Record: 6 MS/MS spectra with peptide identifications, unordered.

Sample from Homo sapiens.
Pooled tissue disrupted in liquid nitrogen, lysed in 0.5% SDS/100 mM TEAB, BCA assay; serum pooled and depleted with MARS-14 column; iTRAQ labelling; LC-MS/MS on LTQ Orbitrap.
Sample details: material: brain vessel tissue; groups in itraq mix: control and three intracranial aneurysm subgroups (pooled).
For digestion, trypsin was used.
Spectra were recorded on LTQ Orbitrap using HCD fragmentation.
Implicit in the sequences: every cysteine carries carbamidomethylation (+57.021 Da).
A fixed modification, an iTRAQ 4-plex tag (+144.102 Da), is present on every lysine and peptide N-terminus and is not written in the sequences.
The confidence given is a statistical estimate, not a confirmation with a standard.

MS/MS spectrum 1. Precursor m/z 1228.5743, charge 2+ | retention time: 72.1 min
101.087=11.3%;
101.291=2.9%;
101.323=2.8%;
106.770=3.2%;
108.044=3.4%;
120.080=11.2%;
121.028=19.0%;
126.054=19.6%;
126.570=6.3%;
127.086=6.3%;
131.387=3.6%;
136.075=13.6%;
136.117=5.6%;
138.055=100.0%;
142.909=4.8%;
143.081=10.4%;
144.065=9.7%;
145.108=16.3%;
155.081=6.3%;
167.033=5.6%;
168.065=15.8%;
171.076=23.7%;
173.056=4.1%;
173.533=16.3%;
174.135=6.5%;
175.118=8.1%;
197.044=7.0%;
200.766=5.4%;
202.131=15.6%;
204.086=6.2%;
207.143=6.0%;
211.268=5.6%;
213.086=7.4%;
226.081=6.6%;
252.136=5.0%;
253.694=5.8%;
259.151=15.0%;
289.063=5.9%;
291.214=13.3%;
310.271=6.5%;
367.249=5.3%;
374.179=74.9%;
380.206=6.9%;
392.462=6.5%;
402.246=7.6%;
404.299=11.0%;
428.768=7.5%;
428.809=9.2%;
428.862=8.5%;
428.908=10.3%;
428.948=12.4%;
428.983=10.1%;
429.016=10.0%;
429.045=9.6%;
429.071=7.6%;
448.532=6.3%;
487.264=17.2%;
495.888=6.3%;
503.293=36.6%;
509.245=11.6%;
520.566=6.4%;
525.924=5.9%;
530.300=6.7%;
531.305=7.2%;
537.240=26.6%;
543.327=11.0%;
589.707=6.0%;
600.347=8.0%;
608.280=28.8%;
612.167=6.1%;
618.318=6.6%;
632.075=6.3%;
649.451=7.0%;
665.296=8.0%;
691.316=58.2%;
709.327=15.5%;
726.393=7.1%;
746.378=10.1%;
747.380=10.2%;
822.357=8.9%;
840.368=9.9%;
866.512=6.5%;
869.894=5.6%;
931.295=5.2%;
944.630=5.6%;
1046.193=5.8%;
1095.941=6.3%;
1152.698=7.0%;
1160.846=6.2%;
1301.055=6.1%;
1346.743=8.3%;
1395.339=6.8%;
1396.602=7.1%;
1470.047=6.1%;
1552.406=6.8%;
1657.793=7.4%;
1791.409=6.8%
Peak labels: y1 (175.118); y3 (402.246); y4 (503.293); y5 (618.318); y6 (746.378); b1 (259.151); b2 (374.179); b3 (537.240); b4 (608.280); b5 (709.327); b6 (840.368); b5-18 (691.316); b6-18 (822.357); a3 (509.245); immonium Y (136.075); tag ion (145.108)
Possible peptides:
- NDYATMLPDSTEIDQDTINR	very high, 99%
Modified residues: only the fixed ones
Chemical formula: C99[13C]3H162N27[15N]O40S
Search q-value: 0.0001
From protein: Collagen alpha-2(VI) chain (COL6A2, P12110)
Measured neutral mass: 2455.134 Da

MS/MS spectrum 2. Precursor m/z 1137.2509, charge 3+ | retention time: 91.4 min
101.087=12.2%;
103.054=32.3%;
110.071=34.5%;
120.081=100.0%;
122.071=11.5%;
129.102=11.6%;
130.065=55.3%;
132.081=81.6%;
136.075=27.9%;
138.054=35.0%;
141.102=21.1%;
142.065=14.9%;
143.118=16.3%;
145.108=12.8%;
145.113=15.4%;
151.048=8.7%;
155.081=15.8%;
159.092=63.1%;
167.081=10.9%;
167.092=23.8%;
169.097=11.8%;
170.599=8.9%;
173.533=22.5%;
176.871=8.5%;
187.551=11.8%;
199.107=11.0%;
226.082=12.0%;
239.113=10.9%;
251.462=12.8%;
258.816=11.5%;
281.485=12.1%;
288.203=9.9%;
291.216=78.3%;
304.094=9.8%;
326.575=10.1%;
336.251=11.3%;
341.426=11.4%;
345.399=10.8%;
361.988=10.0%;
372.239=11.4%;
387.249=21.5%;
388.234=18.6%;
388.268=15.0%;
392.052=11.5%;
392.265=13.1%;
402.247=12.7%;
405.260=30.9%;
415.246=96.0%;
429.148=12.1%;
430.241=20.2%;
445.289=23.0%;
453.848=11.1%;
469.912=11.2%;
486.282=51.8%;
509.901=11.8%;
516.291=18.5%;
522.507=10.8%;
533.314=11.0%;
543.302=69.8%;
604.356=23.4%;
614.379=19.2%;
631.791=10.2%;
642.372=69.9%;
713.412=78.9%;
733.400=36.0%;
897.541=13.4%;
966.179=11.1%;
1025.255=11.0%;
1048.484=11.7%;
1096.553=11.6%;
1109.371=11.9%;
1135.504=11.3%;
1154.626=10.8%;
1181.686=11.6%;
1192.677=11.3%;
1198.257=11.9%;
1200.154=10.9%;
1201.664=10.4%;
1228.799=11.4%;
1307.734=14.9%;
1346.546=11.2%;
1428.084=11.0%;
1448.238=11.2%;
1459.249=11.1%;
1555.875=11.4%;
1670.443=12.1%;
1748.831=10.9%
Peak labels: y1 (291.216); y2 (405.260); y3 (533.314); y4 (604.356); y5 (733.400); b3 (415.246); b4 (486.282); b5 (543.302); b6 (642.372); b7 (713.412); y2-17 (388.234); y3-17 (516.291); a3 (387.249); a6 (614.379); immonium H (110.071); immonium W (159.092)
Possible peptides:
- AAQAGVAVGDWVLSIDGENAGSLTHIEAQNK	high, 90%
Modified residues: only the fixed ones
Chemical formula: C142[13C]6H237N41[15N]2O49
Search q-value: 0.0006
From protein: PDZ and LIM domain protein 7 (PDLIM7, Q9NR12)
Measured neutral mass: 3408.731 Da

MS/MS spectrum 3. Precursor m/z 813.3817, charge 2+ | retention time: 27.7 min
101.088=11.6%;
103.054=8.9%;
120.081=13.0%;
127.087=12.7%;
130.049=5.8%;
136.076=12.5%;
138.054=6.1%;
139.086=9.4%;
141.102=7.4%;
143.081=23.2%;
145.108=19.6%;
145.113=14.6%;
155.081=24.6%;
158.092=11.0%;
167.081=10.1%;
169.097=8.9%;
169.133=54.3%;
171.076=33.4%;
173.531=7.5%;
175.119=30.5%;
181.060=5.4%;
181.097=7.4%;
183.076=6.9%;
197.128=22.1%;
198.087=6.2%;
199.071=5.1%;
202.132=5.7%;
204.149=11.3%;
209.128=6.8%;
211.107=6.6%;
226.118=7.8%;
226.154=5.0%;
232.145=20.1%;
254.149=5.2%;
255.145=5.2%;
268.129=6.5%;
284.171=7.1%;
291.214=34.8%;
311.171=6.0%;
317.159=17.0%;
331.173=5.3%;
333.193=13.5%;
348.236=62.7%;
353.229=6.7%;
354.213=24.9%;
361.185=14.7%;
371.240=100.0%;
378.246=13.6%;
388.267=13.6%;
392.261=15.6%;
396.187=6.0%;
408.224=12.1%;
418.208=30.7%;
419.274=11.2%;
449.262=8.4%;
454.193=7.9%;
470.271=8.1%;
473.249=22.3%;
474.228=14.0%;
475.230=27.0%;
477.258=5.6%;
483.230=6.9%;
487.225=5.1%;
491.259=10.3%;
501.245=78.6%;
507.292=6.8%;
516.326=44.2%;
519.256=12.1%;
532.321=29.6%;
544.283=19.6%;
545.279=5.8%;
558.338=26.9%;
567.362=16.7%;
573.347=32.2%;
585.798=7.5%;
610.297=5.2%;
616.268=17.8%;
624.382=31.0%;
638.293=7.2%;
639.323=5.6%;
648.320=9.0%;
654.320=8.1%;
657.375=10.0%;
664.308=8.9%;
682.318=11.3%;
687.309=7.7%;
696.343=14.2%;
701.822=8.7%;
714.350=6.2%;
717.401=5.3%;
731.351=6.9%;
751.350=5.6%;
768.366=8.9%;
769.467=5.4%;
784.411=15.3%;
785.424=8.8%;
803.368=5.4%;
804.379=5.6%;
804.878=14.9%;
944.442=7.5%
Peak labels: y1 (175.119); y3 (371.240); y5 (567.362); y6 (624.382); y7 (784.411); y8 (944.442); b1 (232.145); b2 (361.185); b3 (418.208); b4 (519.256); b5 (682.318); y1-17 (158.092); y3-18 (353.229); y3-17 (354.213); b4-18 (501.245); b5-18 (664.308); a1 (204.149); a2 (333.193); a4 (491.259); a5 (654.320); prec-18^2 (804.379); prec-17^2 (804.878); internal GPV (254.149); immonium Y (136.076)
Possible peptides:
- SEGTYCCGPVPVR	very high, 99%
Modified residues: only the fixed ones
Chemical formula: C65[13C]3H108N19[15N]O22S2
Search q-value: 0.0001
From protein: Protein-glutamine gamma-glutamyltransferase 2 (TGM2, P21980)
Measured neutral mass: 1624.749 Da

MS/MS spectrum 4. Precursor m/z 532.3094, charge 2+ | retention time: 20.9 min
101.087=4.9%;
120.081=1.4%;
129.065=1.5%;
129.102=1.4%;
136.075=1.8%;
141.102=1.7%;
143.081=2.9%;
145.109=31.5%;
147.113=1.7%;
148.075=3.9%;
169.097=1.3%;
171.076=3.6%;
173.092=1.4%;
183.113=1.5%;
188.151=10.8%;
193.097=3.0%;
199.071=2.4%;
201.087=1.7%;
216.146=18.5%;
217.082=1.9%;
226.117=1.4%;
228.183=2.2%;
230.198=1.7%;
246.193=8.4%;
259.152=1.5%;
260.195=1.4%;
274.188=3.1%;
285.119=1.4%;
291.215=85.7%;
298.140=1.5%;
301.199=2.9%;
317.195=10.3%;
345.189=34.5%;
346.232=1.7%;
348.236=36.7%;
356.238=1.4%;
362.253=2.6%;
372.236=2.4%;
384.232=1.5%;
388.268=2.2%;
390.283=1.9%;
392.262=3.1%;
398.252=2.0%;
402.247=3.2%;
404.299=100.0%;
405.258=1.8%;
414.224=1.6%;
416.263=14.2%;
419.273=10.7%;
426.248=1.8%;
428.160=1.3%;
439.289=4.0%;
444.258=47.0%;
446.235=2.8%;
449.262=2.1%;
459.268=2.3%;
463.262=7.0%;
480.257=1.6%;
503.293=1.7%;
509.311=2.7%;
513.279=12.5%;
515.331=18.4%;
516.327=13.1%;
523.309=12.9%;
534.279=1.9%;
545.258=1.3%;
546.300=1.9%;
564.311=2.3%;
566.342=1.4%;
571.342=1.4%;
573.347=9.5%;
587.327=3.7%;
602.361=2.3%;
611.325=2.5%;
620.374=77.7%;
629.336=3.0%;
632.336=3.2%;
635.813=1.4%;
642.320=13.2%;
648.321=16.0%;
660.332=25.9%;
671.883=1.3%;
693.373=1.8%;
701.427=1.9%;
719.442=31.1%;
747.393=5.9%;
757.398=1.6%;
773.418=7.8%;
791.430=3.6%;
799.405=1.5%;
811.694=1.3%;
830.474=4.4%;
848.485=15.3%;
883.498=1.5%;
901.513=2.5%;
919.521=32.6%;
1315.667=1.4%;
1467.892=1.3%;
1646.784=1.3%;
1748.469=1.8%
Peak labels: y1 (291.215); y2 (404.299); y4 (620.374); y5 (719.442); y6 (848.485); b1 (216.146); b2 (345.189); b3 (444.258); b5 (660.332); b6 (773.418); y1-17 (274.188); y3-18 (515.331); y4-18 (602.361); y5-18 (701.427); y6-18 (830.474); b3-18 (426.248); b4-18 (513.279); b5-18 (642.320); a1 (188.151); a2 (317.195); a3 (416.263); a5 (632.336); prec-18^2 (523.309); internal SE-18 (199.071); internal SE (217.082); tag ion (145.109)
Possible peptides:
- AEVSELK	high, 90%
Modified residues: only the fixed ones
Chemical formula: C41[13C]6H82N10[15N]2O15
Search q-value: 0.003
Measured neutral mass: 1062.604 Da

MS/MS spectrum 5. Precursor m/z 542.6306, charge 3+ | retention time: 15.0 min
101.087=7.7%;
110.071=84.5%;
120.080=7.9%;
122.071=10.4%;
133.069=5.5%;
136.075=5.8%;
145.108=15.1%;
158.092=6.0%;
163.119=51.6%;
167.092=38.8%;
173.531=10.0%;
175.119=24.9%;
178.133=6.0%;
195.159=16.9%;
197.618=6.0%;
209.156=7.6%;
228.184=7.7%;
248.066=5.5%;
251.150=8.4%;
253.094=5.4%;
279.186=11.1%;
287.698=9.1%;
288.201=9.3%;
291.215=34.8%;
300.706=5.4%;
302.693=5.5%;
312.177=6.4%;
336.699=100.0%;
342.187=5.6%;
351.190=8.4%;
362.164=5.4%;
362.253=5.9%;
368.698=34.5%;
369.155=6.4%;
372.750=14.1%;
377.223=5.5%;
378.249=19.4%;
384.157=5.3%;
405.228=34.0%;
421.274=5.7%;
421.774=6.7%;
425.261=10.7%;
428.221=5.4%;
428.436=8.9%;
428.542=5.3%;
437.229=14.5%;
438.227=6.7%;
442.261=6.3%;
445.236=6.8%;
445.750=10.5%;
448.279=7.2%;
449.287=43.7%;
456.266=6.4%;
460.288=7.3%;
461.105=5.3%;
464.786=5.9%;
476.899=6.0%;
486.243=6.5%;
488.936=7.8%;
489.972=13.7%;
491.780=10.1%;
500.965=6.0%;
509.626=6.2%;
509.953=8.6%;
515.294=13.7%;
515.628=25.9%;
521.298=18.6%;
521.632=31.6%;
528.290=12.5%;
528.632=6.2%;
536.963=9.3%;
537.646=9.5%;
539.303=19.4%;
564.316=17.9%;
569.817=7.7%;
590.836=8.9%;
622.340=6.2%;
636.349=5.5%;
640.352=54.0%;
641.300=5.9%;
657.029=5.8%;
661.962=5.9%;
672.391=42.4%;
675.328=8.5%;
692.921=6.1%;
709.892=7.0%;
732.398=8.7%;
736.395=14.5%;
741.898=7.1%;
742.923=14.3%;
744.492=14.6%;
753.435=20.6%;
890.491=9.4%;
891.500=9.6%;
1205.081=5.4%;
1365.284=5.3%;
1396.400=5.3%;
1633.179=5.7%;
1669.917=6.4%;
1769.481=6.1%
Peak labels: y1 (175.119); y2 (312.177); y3 (425.261); y4 (539.303); y5 (640.352); y6 (753.435); y6^2 (377.223); y7 (890.491); y7^2 (445.750); b1^2 (209.156); b4 (736.395); b4^2 (368.698); b5^2 (437.229); y1-17 (158.092); y5-18 (622.340); b4-64 (672.391); b5-18^2 (428.221); prec-64^3 (521.298); immonium H (110.071); tag ion (145.108); prec-64^3 13C (521.632); y7 13C (891.500)
Possible peptides:
- KM[Oxidation]GDHLTNLHR	very high, 99%
Modified residues: oxidation on M2
Chemical formula: C63[13C]6H116N22[15N]2O19S
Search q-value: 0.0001
From protein: Ferritin light chain (FTL, P02792)
Measured neutral mass: 1624.870 Da

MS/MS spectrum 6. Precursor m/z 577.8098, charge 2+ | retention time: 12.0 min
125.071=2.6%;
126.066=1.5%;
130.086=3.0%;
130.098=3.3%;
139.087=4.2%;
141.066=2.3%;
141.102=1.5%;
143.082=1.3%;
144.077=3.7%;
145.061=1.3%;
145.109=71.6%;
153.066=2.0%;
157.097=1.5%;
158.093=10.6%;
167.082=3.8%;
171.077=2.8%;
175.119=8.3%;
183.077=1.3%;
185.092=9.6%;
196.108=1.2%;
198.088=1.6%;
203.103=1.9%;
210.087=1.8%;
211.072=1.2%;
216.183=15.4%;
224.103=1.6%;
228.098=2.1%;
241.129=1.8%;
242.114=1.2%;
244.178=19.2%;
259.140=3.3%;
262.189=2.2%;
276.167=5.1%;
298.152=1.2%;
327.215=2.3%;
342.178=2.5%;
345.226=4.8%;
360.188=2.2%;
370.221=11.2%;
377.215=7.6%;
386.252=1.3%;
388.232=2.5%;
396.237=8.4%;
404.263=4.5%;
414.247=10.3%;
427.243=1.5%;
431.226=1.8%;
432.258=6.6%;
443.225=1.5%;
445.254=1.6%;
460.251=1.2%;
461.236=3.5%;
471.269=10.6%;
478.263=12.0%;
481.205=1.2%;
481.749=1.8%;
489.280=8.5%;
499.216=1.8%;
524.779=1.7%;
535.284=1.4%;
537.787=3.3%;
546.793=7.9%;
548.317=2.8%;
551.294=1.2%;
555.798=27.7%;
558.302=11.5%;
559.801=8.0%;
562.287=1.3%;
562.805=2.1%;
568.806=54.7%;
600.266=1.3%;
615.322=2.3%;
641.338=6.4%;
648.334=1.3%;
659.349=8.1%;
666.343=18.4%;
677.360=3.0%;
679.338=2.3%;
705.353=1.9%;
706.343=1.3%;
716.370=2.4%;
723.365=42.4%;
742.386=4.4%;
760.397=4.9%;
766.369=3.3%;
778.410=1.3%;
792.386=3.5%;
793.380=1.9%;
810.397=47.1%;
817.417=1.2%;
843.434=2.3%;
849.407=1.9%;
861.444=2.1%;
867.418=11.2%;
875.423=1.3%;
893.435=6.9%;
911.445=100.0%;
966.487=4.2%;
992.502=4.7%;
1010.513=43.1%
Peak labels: y1 (175.119); y2 (276.167); y3 (377.215); y4 (478.263); y6 (666.343); y7 (723.365); y8 (810.397); y9 (911.445); b1 (244.178); b2 (345.226); b3 (432.258); b4 (489.280); b6 (677.360); b7 (778.410); y1-17 (158.093); y2-17 (259.140); y3-17 (360.188); y4-18 (460.251); y4-17 (461.236); y5-17 (562.287); y6-18 (648.334); y7-18 (705.353); y7-17 (706.343); y8-18 (792.386); y9-18 (893.435); b2-18 (327.215); b3-18 (414.247); b4-18 (471.269); b5-18 (558.302); b6-18 (659.349); b7-18 (760.397); b8-18 (861.444); a1 (216.183); a3 (404.263); prec-18^2 (568.806); internal SG (145.061); internal TT-18 (185.092); internal TT (203.103); tag ion (145.109)
Possible peptides:
- VTSGSTTTTR	very high, 99%
Modified residues: only the fixed ones
Chemical formula: C43[13C]3H83N14[15N]O19
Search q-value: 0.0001
From protein: Fibrinogen alpha chain (FGA, P02671)
Measured neutral mass: 1153.605 Da